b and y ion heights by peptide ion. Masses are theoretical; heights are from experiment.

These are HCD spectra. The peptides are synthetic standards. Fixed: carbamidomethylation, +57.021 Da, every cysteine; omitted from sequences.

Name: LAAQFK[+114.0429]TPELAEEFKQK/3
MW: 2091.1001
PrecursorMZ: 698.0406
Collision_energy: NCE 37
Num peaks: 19
147.1128 15 y1
185.1284 100 b2
256.1656 16 b3
275.1714 19 y2
340.1923 17 y5^2
384.2242 13 b4
403.2664 23 y3
440.2322 7 y7^2
531.2925 6 b5
550.3348 37 y4
609.8219 8 y10^2
660.3457 8 y11^2
679.3774 26 y5
808.4199 35 y6
879.4570 55 y7
992.5411 31 y8
1121.5837 9 y9
1218.6365 68 y10
1319.6842 26 y11

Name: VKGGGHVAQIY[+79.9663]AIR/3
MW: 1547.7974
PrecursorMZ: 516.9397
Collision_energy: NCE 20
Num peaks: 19
228.1707 10 b2
318.1848 5 b7^2
353.7034 8 b8^2
358.1806 1 y5^2
417.7327 5 b9^2
422.2098 4 y6^2
457.7284 3 y7^2
474.2747 3 b10^2
507.2626 4 y8^2
536.2939 4 b6
602.2698 5 y4
632.8135 2 y11^2
635.3624 1 b7
661.3243 100 y12^2
706.3995 3 b8
715.3539 5 y5
725.3718 5 y13^2
843.4124 3 y6
914.4495 5 y7

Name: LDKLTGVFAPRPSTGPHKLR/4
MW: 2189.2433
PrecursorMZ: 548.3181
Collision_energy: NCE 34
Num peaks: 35
175.1190 20 y1
229.1183 11 b2
277.1821 4 y4^2
288.2030 7 y2
325.7085 9 y5^2
354.2192 5 y6^2
357.2133 15 b3
415.9107 3 y11^3
416.2980 16 y3
439.5897 3 y12^3
448.2591 2 y8^2
470.2973 18 b4
488.6125 15 y13^3
496.7854 5 y9^2
521.6353 11 y14^3
540.6425 15 y15^3
553.3569 9 y4
571.3450 3 b5
574.3250 23 y16^3
612.0197 4 y17^3
623.3624 43 y11^2
628.3665 3 b6
654.7180 6 y18^3
658.8809 40 y12^2
693.0604 1 y19^3
707.4311 2 y6
727.4349 2 b7
732.4152 100 y13^2
770.9277 1 b15^2
781.9493 12 y14^2
810.4601 50 y15^2
860.9839 41 y16^2
895.5108 1 y8
917.5259 11 y17^2
992.5636 6 y9

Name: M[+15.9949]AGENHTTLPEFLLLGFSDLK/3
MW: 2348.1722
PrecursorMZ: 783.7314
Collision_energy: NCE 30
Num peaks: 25
147.1128 14 y1
219.0798 7 b2
260.1969 20 y2
375.2238 7 y3
429.6742 3 b8^2
462.2558 15 y4
486.2162 7 b9^2
534.7426 6 b10^2
599.2639 41 b11^2
609.3243 15 y5
666.3457 100 y6
672.7981 45 b12^2
689.8845 3 y12^2
729.3401 24 b13^2
757.2933 3 b7
779.4298 68 y7
858.3411 11 b8
892.5139 51 y8
971.4251 55 b9
1005.5979 15 y9
1152.6664 11 y10
1197.5205 22 b11
1344.5889 12 b12
1378.7617 7 y12
1457.6730 3 b13

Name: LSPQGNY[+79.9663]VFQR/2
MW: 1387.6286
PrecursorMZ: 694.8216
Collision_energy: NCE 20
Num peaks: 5
426.2347 1 b4
594.7635 100 y9^2
638.2795 5 y10^2
963.4084 4 y7
1188.5198 1 y9

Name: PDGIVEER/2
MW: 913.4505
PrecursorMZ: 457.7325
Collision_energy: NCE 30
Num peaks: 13
175.1190 12 y1
213.0870 21 b2
270.1085 21 b3
304.1616 19 y2
383.1925 8 b4
433.2041 12 y3
482.2609 1 b5
532.2725 42 y4
611.3035 1 b6
645.3566 8 y5
702.3781 100 y6
740.3461 1 b7
817.4050 76 y7

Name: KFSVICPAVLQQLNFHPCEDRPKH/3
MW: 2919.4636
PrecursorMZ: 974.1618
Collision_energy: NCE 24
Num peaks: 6
735.3858 33 b6
942.0035 67 b16^2
1038.4785 67 y8
1093.5498 100 y18^2
1173.5652 100 y19^2
1230.1072 33 y20^2

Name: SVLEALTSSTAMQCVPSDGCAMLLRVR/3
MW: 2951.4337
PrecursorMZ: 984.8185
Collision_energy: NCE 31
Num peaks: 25
175.1190 11 y1
187.1077 34 b2
274.1874 1 y2
300.1918 22 b3
429.2344 16 b4
500.2715 19 b5
538.2968 16 y9^2
613.3555 8 b6
687.8527 32 y12^2
714.4033 4 b7
737.3868 5 y13^2
817.4022 6 y14^2
881.4315 11 y15^2
946.9517 23 y16^2
982.4703 25 y17^2
1032.9941 25 y18^2
1075.5863 39 y9
1076.5101 53 y19^2
1120.0261 65 y20^2
1170.5500 100 y21^2
1227.0920 48 y22^2
1262.6106 41 y23^2
1319.6511 3 b13
1327.1318 24 y24^2
1374.6980 5 y12

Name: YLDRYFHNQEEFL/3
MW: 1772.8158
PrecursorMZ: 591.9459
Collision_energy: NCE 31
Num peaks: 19
132.1019 42 y1
277.1547 4 b2
279.1703 18 y2
392.1816 2 b3
498.2403 5 b7^2
537.2555 3 y4
548.2827 3 b4
555.2618 15 b8^2
619.2911 29 b9^2
683.8124 48 b10^2
691.8280 3 y10^2
711.3461 3 b5
748.3337 100 b11^2
749.3415 29 y11^2
805.8835 5 y12^2
821.8679 15 b12^2
858.4145 7 b6
995.4734 11 b7
1109.5164 5 b8

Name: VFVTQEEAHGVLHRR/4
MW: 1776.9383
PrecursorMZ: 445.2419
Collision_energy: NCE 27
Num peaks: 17
175.1190 4 y1
247.1441 34 b2
292.1754 1 y7^3
315.8545 1 y8^3
346.2125 2 b3
369.2301 3 y6^2
437.7596 6 y7^2
444.5691 8 y11^3
473.2781 13 y8^2
478.2516 35 y12^3
511.2744 15 y13^3
537.7994 20 y9^2
560.2972 5 y14^3
602.3207 73 y10^2
666.3500 64 y11^2
716.8738 100 y12^2
766.4080 4 y13^2

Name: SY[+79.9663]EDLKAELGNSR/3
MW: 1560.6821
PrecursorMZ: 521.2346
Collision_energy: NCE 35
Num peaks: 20
175.1190 9 y1
262.1510 5 y2
331.0690 49 b2
376.1939 6 y3
433.2154 58 y4
437.7407 21 y8^2
444.1810 2 b7^2
460.1116 13 b3
494.2827 10 y9^2
508.7023 2 b8^2
546.2994 62 y5
551.7962 5 y10^2
575.1385 39 b4
616.3175 8 y11^2
675.3420 50 y6
688.2225 7 b5
737.8323 7 y12^2
746.3792 100 y7
874.4741 13 y8
1016.3972 2 b8